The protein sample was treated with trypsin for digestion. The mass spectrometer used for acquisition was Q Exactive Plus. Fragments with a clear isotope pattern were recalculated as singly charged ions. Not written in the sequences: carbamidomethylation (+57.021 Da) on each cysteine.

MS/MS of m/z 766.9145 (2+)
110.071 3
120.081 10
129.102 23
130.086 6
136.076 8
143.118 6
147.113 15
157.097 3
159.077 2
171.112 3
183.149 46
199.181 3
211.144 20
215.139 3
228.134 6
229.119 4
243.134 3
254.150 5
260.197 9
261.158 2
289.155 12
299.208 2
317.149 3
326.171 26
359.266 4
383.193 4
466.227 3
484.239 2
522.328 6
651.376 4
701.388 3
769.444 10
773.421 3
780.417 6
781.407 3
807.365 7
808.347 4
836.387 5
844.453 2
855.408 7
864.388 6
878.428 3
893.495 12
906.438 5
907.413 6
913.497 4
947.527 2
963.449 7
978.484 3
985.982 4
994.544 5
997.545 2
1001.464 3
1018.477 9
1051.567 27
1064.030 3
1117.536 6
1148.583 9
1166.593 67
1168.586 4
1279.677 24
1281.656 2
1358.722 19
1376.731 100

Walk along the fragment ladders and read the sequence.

The precursor sits at m/z 766.9145 with charge 2+, so the neutral mass is 1531.814 Da.

y ladder from the C-terminus, baseline water + proton = 19.018:
y1 147.113: +128.095 = K
y2 260.197: +113.084 = L/I
y3 359.266: +99.069 = V
y4 522.328: +163.062 = Y
y5 651.376: +129.048 = E
y6 780.417: +129.041 = E
y7 893.495: +113.078 = L/I
y8 994.544: +101.049 = T
y9 1051.567: +57.023 = G
y10 1166.593: +115.026 = D
y11 1279.677: +113.084 = L/I
y12 1376.731: +97.054 = P
What remains between the final y ion and the whole peptide (MH+)? 156.09 = a gap that could be R, or G + V

b ladder, read from the N-terminal end, beginning with a proton (1.007):
b ion 157.097: +156.090 = a gap that could be R, or G + V
b ion 254.150: +97.053 = P

Partial sequence: {156.090}PLDGTLEEYVLK. Read L as L or I.

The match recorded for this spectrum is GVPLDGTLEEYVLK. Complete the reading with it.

156.090: GV, 156.090 by calculation
Calculated mass 1531.813 Da; observed 1531.814 Da.

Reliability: 0.99
Annotated peaks: y12 (1376.731), y10 (1166.593), PL-CO internal (183.149), y9 (1051.567), PLD internal (326.171), y11 (1279.677), a2 (129.102), PL internal (211.144), y12-H2O (1358.722), y1 (147.113), y7 (893.495), y10-H2O (1148.583), y2 (260.197), imm. Y (136.076), y1-NH3 (130.086), y6 (780.417), y4 (522.328), y8 (994.544), b3 (254.150), LD internal (229.119), y3 (359.266), y5 (651.376), PLDG internal (383.193), b2 (157.097), LE internal (243.134), TL internal (215.139), PLDGT internal (484.239), GT internal (159.077)